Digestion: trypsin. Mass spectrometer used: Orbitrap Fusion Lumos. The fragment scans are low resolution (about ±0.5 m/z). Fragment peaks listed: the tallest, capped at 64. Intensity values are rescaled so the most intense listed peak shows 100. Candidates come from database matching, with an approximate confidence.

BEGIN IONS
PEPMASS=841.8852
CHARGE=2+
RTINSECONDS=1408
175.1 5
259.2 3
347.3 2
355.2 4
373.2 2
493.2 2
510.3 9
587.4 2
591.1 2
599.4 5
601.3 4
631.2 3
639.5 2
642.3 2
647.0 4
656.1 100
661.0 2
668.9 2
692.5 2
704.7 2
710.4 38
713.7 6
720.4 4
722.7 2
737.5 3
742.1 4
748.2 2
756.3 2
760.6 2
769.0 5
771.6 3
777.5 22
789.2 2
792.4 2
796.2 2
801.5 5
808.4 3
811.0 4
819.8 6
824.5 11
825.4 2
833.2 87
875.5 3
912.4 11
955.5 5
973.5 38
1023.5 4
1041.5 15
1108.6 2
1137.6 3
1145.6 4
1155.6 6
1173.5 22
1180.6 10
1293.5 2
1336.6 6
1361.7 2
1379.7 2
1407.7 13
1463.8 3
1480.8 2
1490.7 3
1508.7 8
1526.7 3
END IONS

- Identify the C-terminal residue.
  That is arginine (R).

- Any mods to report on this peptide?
  None to report.

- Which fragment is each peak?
  175.1 y1; 347.3 y3; 510.3 y4; 639.5 y5; 710.4 y6; 912.4 y8; 1041.5 y9; 599.4 y10++; 656.1 y11++; 777.5 y13++; 373.2 b3; 642.3 b5; 973.5 b8; 1173.5 b10; 1336.6 b11; 1508.7 b13; 259.2 y2-NH3; 808.4 y7-NH3; 1023.5 y9-H2O; 1180.6 y10-NH3; 355.2 b3-H2O; 955.5 b8-H2O; 1155.6 b10-H2O; 1490.7 b13-H2O; 1145.6 a10; 1407.7 b12 or y12-H2O; 833.2 prec-H2O++

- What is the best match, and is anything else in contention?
  EQDLRESDAEYATR
Probability: 99%

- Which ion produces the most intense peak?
  The ion observed at m/z 656.1 is y11++. It represents the last 11 residues (LRESDAEYATR), charge 2+.

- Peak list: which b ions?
  b3, b5, b8, b10, b11 and b13.

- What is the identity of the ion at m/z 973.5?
  It is b8 at m/z 973.5: the first 8 residues (EQDLRESD), charge 1+.

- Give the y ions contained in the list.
  y1, y3, y4, y5, y6, y8, y9, y10, y11 and y13.